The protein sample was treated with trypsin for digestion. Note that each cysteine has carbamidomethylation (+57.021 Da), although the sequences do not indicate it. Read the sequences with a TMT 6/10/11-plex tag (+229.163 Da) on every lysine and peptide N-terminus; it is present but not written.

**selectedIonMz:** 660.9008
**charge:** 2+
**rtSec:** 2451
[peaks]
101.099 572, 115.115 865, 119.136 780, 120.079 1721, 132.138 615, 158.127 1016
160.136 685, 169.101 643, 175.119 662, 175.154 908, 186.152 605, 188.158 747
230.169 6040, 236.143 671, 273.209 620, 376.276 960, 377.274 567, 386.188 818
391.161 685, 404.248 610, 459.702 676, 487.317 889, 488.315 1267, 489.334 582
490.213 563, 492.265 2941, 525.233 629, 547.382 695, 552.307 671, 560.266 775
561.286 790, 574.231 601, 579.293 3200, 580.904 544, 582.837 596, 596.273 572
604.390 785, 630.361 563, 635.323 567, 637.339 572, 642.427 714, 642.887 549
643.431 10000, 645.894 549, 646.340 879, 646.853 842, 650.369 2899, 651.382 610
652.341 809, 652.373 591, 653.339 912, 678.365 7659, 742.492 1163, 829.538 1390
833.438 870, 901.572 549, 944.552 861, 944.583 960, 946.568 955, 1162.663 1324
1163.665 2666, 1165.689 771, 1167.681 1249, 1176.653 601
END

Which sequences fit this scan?
FDSVPGLK
Reliability: highly likely
Other possibilities: none

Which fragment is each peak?
120.079 (Imm-F), 230.169 (whole tag), 376.276 (y1), 492.265 (b2), 561.286 (b3-H2O), 579.293 (b3), 643.431 (y4), 650.369 (a4), 678.365 (b4), 742.492 (y5), 829.538 (y6), 944.552 (y7)

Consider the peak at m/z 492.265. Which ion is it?
What appears at m/z 492.265 is b2, namely the first 2 residues (FD), charge 1+.

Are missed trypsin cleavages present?
Zero missed sites.

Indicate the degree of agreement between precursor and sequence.
Error +1.2 ppm vs. calculated m/z 660.9000.